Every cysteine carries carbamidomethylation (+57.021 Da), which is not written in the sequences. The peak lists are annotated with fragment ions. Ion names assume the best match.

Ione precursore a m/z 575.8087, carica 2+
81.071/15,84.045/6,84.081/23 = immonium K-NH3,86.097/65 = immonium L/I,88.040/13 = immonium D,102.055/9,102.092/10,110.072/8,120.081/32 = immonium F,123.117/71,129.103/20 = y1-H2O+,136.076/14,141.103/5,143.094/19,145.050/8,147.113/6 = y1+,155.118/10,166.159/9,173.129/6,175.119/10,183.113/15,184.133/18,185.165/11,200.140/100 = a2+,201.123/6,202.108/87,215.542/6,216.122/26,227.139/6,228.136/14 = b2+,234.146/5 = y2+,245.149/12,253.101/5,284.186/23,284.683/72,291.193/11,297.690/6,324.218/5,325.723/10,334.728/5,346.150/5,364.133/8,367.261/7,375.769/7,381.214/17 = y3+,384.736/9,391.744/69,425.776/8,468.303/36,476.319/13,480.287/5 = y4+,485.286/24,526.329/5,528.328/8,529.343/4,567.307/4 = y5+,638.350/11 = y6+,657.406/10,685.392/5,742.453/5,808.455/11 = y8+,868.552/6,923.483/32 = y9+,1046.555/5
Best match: NIDGLASVFSK
Estimated probability: 99%
Precursor mass error: -0.1 ppm | Matched intensity: 32% | Protein: Tyrosine--tRNA ligase (Esi_0053_0006, D8LPN5) | Position in protein: 207-217 | Organism: Ectocarpus siliculosus | Order not shown by the fragments: N1-I2, G4-L5

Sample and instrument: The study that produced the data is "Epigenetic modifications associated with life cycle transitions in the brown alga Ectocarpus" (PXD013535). The biological source of the sample is Ectocarpus siliculosus. Proteolysis was carried out with trypsin. Fragmentation: HCD; instrument: Q Exactive HF-X.